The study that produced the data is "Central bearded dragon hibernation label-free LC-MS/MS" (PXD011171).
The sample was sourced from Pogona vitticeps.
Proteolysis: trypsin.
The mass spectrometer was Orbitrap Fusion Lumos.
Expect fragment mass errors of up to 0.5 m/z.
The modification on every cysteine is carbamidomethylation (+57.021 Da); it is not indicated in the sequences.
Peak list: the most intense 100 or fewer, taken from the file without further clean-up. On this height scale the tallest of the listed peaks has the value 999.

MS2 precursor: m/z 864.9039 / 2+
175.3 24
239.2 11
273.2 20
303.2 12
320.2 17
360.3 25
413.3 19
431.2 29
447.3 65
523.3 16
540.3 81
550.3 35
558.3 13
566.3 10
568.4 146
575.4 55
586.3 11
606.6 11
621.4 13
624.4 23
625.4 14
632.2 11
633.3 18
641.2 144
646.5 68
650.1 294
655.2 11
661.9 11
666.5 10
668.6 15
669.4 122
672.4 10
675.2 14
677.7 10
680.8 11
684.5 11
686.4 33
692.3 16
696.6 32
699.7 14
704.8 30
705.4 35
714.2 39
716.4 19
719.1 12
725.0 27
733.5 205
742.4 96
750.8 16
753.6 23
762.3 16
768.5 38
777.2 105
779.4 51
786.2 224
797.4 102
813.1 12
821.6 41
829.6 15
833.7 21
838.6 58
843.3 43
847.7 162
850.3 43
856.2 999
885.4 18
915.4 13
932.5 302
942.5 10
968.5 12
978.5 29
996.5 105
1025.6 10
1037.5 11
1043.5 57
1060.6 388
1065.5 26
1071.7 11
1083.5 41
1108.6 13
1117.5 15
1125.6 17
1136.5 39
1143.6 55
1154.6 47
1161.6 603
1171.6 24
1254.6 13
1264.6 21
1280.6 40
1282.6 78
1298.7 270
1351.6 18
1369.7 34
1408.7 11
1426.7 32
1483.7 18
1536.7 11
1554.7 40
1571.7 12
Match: SASGQHTQAQSAQSGQR
Confidence: 99%
PTMs: none; Calculated mass: 1727.7935 Da; Mass error: -0.2 ppm; Bond coverage: 13 of 16
Interpreted peaks: y1 at 175.3 | y3 at 360.3 | y4 at 447.3 | y5 at 575.4 | y6 at 646.5 | y7 at 733.5 | y9 at 932.5 | y10 at 1060.6 | y11 at 1161.6 | y12 at 1298.7 | y12++ at 650.1 | y14++ at 742.4 | y15++ at 786.2 | y16++ at 821.6 | b5 at 431.2 | b6 at 568.4 | b7 at 669.4 | b8 at 797.4 | b10 at 996.5 | b11 at 1083.5 | b12 at 1154.6 | b13 at 1282.6 | b14 at 1369.7 | b16 at 1554.7 | y10-NH3 at 1043.5 | y11-H2O at 1143.6 | y12-H2O at 1280.6 | y15-H2O++ at 777.2 | b6-H2O at 550.3 | b8-H2O at 779.4 | b9-H2O at 850.3 | b10-H2O at 978.5 | b11-H2O at 1065.5 | b12-H2O at 1136.5 | b13-H2O at 1264.6 | a6 at 540.3 | precursor-H2O++ at 856.2